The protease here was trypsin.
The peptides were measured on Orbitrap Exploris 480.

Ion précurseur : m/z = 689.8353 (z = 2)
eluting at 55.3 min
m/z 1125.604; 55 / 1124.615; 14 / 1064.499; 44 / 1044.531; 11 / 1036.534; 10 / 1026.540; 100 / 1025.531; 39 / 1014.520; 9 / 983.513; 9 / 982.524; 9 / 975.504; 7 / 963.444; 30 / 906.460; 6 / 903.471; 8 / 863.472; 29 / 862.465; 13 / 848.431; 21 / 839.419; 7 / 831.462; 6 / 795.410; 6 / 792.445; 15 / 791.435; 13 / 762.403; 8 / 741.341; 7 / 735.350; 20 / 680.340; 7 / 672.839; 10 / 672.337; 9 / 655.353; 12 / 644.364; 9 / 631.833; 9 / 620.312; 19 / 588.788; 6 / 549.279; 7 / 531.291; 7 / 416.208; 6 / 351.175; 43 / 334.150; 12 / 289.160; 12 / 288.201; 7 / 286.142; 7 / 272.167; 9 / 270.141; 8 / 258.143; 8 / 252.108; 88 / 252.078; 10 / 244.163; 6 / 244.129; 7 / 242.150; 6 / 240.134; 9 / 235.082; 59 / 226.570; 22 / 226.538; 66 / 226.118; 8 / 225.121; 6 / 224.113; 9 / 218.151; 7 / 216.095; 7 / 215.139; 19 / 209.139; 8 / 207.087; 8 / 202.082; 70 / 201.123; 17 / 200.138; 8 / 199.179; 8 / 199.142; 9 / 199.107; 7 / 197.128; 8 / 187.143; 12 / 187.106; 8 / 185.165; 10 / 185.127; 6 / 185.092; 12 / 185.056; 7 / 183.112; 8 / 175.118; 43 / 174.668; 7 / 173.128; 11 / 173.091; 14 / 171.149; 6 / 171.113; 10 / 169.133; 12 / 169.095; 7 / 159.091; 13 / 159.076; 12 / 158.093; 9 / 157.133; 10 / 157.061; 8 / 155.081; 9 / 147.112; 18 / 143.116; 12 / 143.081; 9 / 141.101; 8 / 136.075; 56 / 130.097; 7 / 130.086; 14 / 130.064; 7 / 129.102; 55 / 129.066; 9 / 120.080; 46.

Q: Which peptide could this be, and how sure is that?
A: SNITDLDAC[Carbamidomethyl]ITR [99%]

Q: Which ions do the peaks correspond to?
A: 158.093 = y1-NH3, 175.118 = y1, 185.056 = b2-NH3, 202.082 = b2, 416.208 = b4, 549.279 = y4, 620.312 = y5, 735.350 = y6, 741.341 = b7-H2O, 848.431 = y7, 963.444 = y8, 1064.499 = y9

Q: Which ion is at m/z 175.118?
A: m/z 175.118 is due to y1, that is, the last residue (R), charge 1+.

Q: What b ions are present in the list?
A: b2 and b4.

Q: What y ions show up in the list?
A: y1, y4, y5, y6, y7, y8 and y9.